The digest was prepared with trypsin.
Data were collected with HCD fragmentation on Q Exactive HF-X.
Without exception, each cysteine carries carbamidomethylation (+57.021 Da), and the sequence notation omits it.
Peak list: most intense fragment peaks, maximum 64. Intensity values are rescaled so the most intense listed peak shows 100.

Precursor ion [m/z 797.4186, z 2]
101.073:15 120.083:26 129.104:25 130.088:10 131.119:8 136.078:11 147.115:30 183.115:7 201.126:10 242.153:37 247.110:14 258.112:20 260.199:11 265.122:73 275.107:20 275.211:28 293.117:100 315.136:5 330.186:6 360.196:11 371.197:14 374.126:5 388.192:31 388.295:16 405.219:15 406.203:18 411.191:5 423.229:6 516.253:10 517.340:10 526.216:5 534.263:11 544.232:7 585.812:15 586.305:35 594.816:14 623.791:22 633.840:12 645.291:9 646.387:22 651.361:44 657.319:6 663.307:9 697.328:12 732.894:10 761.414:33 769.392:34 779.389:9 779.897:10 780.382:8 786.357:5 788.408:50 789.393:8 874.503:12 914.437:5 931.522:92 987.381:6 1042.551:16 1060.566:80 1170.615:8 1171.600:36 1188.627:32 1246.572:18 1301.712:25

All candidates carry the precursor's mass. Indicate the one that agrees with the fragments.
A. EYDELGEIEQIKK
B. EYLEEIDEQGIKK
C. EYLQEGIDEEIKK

C; EYLQEGIDEEIKK. b and y ion matches: 7 for A, 10 for B and 18 for C.

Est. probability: 0.99
Fragment assignments:
y1 147.12
y2 275.21
y3 388.30
y4 517.34
y5 646.39
y6 761.41
y7 874.50
y8 931.52
y9 1060.57
y10 1188.63
y10++ 594.82
y11 1301.71
y11++ 651.36
y12++ 732.89
b2 293.12
b3 406.20
b4 534.26
b5 663.31
y1-H2O 129.10
y1-NH3 130.09
y9-H2O 1042.55
y10-H2O 1170.62
y10-NH3 1171.60
y10-H2O++ 585.81
y10-NH3++ 586.31
b2-H2O 275.11
b3-H2O 388.19
b4-H2O 516.25
b5-H2O 645.29
a2 265.12
p-H2O++ 788.41
int. LQ 242.15
int. QE 258.11
int. QEG 315.14
int. LQE 371.20
int. DEE 374.13
int. YLQ 405.22
immonium Q 101.07
immonium Y 136.08